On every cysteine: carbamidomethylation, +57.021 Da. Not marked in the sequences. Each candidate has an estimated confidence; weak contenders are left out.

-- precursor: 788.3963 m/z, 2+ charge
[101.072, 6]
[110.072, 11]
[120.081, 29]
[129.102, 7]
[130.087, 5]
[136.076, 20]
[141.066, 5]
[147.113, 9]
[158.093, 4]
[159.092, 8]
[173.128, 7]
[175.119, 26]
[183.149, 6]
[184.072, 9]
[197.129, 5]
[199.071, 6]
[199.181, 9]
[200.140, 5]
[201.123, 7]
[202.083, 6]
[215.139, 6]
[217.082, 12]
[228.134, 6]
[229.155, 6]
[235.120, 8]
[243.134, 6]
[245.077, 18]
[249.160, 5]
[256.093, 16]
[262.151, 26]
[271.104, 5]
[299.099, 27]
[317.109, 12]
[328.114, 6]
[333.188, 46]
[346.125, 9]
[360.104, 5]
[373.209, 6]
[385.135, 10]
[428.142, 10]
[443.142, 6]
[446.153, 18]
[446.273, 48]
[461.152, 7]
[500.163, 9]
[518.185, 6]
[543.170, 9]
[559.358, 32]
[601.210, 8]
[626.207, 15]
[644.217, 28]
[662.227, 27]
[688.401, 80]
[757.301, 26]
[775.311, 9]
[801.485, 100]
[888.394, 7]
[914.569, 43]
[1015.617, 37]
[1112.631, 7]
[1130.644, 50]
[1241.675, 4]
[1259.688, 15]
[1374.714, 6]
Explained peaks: 175.119 [y1]; 262.151 [y2]; 333.188 [y3]; 446.273 [y4]; 559.358 [y5]; 688.401 [y6]; 801.485 [y7]; 914.569 [y8]; 1015.617 [y9]; 1130.644 [y10]; 1259.688 [y11]; 1374.714 [y12]; 202.083 [b2]; 317.109 [b3]; 446.153 [b4]; 662.227 [b6]; 775.311 [b7]; 888.394 [b8]; 158.093 [y1-17]; 1112.631 [y10-18]; 1241.675 [y11-18]; 184.072 [b2-18]; 299.099 [b3-18]; 428.142 [b4-18]; 543.170 [b5-18]; 644.217 [b6-18]; 757.301 [b7-18]; 197.129 [int. TL-18]; 199.071 [int. TD-18]; 215.139 [int. TL]; 217.082 [int. TD]; 243.134 [int. IE]; 245.077 [int. DE]; 328.114 [int. TDE-18]; 346.125 [int. TDE]; 360.104 [int. DED]; 461.152 [int. TDED]
Best match: [Carbamyl]-GTDEDTLIEILASR (confidence 99%)
Molecular formula: C65H110N18O27
Calculated mass: 1574.7788 Da
Share of listed intensity explained: 77%
Bonds covered: 12 of 13
Precursor neutral mass: 1574.778 Da

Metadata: Source organism: Homo sapiens. Sample conditions: material: saliva; clinical group: healthy; fraction: 2. Acquired with HCD fragmentation.